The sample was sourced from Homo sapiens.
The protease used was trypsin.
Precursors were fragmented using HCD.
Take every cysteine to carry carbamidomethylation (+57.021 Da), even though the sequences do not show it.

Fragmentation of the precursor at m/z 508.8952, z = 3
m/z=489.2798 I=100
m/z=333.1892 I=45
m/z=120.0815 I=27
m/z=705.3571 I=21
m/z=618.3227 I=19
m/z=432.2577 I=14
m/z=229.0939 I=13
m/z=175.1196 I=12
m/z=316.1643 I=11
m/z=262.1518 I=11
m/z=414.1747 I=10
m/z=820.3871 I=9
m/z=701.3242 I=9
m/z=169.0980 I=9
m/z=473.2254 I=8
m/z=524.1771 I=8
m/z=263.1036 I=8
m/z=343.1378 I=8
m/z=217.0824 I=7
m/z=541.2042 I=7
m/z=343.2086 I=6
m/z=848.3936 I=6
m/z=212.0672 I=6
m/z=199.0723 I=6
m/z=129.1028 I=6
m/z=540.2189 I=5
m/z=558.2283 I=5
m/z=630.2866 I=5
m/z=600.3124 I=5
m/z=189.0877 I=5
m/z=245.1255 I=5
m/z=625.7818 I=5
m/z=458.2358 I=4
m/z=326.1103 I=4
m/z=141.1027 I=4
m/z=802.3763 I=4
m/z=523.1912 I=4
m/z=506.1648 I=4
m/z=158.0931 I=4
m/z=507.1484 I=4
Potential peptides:
#1 NNNAGSFDSEGVASR | 99%
Monoisotopic mass: 1523.6601 Da
Organism: Homo sapiens
Fragment ions:
120.0815  imm F
158.0931  y1-NH3
175.1196  y1
189.0877  internal SE-CO
199.0723  internal SE-H2O
212.0672  b2-NH3
217.0824  internal SE
229.0939  b2
245.1255  y2-NH3
262.1518  y2
263.1036  internal FD
316.1643  y3-NH3
326.1103  b3-NH3
333.1892  y3
343.1378  b3
414.1747  b4
432.2577  y4
489.2798  y5
540.2189  b6-H2O
541.2042  b6-NH3
558.2283  b6
600.3124  y6-H2O
618.3227  y6
705.3571  y7
802.3763  y8-H2O
820.3871  y8